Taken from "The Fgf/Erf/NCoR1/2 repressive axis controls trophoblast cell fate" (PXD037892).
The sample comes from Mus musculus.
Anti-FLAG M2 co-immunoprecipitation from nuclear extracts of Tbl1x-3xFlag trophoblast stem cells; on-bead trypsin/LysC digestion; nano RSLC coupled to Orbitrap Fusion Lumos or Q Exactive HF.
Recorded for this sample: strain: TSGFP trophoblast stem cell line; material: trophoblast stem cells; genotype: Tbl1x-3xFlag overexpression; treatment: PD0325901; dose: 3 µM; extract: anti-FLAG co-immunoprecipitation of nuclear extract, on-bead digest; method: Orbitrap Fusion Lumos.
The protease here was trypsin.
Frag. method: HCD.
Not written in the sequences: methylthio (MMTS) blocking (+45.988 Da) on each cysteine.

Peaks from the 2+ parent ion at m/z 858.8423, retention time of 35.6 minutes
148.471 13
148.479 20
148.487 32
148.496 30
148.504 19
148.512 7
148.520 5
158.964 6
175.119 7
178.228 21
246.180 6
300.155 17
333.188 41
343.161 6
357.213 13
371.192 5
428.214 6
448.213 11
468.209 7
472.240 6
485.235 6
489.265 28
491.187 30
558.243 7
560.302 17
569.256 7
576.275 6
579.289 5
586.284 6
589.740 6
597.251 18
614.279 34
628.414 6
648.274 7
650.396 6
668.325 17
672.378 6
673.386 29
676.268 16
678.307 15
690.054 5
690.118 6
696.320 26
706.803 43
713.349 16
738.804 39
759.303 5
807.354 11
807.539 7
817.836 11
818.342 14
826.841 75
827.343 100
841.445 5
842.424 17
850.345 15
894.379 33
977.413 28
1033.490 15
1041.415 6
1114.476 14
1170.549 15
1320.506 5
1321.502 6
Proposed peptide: (-17.03)-QEPGGSHM(+15.99)SETEDTGR
Posterior probability: 99%
Alternative assignments: none
Monoisotopic mass: 1715.6693 Da
Precursor mass error: +0.4 ppm
Intensity explained: 43%
Backbone bonds with an ion: 9 of 15
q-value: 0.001
Protein's organism: Mus musculus
Precursor neutral mass: 1715.670 Da
Order not fixed by the main ion series: Q1-E2, P3-S6, T11-E12, T14-G15
Identified fragments: 175.119 y1, 333.188 y3, 448.213 y4, 589.740 y10(2+), 648.274 a7, 676.268 b7, 678.307 y6, 706.803 y14-64(2+), 738.804 y14(2+), 759.303 b8-64, 807.354 y7, 826.841 p-64(2+), 827.343 p-64(2+) iso1, 894.379 y8, 977.413 y9-64, 1041.415 y9, 1114.476 y10-64